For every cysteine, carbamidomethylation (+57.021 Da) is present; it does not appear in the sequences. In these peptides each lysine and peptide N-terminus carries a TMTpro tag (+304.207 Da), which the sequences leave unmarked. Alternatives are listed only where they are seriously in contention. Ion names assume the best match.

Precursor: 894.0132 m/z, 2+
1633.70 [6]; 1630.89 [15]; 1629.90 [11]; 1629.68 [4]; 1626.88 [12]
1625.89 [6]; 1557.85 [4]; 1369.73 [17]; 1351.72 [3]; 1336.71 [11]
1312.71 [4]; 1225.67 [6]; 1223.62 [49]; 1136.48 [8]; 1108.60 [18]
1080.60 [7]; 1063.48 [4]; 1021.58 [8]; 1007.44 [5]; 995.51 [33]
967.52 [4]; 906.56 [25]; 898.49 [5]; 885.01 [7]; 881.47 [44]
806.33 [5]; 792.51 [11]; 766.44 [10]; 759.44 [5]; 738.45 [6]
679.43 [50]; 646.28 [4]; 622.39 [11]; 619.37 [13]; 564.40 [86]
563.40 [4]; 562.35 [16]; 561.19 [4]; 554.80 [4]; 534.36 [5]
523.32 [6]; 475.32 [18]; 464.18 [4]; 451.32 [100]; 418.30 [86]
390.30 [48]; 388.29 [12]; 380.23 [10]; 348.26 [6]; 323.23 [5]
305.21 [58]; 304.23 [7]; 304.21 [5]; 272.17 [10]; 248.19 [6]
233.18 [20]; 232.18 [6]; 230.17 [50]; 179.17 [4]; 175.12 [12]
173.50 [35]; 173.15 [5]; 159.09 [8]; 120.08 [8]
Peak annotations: y1 at 451.32, b1 at 418.30, y2 at 564.40, cleaved tag at 305.21, y3 at 679.43, b9 at 1223.62, a1 at 390.30, b6 at 881.47, b7 at 995.51, y5 at 906.56, b2 at 475.32, b8 at 1108.60, y10 at 1369.73, b3 at 562.35, b4 at 619.37, y4 at 792.51, b10 at 1336.71, b5 at 766.44, F immonium at 120.08, y6 at 1021.58, a8 at 1080.60, parent-H2O++ at 885.01, y8 at 1225.67, a5 at 738.45, a3 at 534.36, y9 at 1312.71, a7 at 967.52, y10-H2O at 1351.72
Best hit: IGSGFDNIDIK [99%]
Formula: C68[13C]14H133N15[15N]4O24; Monoisotopic mass: 1786.0122 Da; Explained intensity: 70%; Backbone bonds with an ion: 10 of 10; Source protein: C-terminal-binding protein 1 (Ctbp1, Q9Z2F5); Protein positions: 87-97; Precursor neutral mass: 1786.012 Da

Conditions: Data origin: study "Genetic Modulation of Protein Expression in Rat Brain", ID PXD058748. organism=Rattus norvegicus. Sample conditions: material: whole brain. Protein digestion was performed with trypsin. Instrument = Orbitrap Fusion; fragmentation = HCD.